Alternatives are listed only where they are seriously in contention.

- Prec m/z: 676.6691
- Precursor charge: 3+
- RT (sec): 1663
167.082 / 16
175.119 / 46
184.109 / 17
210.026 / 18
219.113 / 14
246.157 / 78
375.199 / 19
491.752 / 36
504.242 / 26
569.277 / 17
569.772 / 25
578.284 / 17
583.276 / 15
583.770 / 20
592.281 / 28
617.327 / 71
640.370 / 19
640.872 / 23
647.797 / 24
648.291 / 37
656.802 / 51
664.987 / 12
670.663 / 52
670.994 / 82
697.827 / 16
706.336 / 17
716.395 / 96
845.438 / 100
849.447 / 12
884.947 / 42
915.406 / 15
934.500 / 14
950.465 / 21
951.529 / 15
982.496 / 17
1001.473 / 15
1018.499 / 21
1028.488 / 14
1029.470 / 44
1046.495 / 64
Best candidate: QMTERLESAHEVLEEAR
Confidence: firm, 99%
Next best: none close
Modified residues: none
Chemical formula: C83H138N26O31S
Error: +5.6 ppm
Intensity explained: 81%
Backbone bonds with an ion: 10 of 16
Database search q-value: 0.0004
Protein's organism: Candidatus Nitrospira
Peak identities:
| m/z | ion |
|---|---|
| 845.44 | y7 |
| 716.40 | y6 |
| 670.99 | precursor-NH3^3+ |
| 246.16 | y2 |
| 617.33 | y5 |
| 1046.50 | b9 |
| 670.66 | precursor-H2O^3+ |
| 656.80 | b11^2+ |
| 175.12 | y1 |
| 1029.47 | b9-NH3 |
| 884.95 | y15^2+ |
| 648.29 | b11-NH3^2+ |
| 491.75 | y8^2+ |
| 592.28 | b10^2+ |
| 504.24 | y4 |
| 647.80 | b11-H2O^2+ |
| 1018.50 | a9 |
| 950.47 | y16^2+ |
| 583.77 | b10-NH3^2+ |
| 375.20 | y3 |
| 982.50 | y8 |
| 706.34 | b12^2+ |
| 697.83 | b12-NH3^2+ |
| 583.28 | b10-H2O^2+ |
| 1028.49 | b9-H2O |

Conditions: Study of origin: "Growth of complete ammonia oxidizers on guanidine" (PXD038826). The sample was prepared from Candidatus Nitrospira inopinata. Proteomics of the comammox bacterium Nitrospira inopinata grown on guanidine or ammonium as sole substrate. The design compares protein expression between the two substrate treatments, with replicate cultures. Cleaved with trypsin. For these measurements the instrument was Q Exactive HF and fragmentation was done by HCD.